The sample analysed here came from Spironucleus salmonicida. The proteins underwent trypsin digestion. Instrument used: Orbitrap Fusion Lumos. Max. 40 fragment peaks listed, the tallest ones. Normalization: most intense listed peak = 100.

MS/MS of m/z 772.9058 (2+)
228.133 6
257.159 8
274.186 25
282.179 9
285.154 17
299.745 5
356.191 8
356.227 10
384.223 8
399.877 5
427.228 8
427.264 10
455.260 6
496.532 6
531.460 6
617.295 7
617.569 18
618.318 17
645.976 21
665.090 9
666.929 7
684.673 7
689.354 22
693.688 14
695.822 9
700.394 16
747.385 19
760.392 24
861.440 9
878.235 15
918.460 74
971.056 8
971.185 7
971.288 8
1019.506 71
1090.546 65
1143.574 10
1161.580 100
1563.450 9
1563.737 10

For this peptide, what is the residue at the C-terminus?
That is arginine (R).

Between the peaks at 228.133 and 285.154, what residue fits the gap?
A gap of 57.021 fits glycine (G), residue mass 57.021.

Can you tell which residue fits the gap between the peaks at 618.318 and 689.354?
Gap of 71.036 observed, consistent with residue mass 71.037 for alanine (A).

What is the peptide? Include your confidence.
GAVGVAATGTAATQDVR
Est. probability: 99%

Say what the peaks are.
1161.580,y12
918.460,y9
1019.506,y10
1090.546,y11
274.186,y2
760.392,y7
689.354,y6
618.318,y5
285.154,b4
356.227,a5
1143.574,y12-H2O
427.264,a6
861.440,y8
257.159,y2-NH3
384.223,b5
455.260,b6
228.133,b3

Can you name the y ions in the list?
y2, y5, y6, y7, y8, y9, y10, y11 and y12.

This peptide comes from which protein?
Intraflagellar transport protein 72/74 (SS50377_15605, V6LJ08), residues 17 to 33.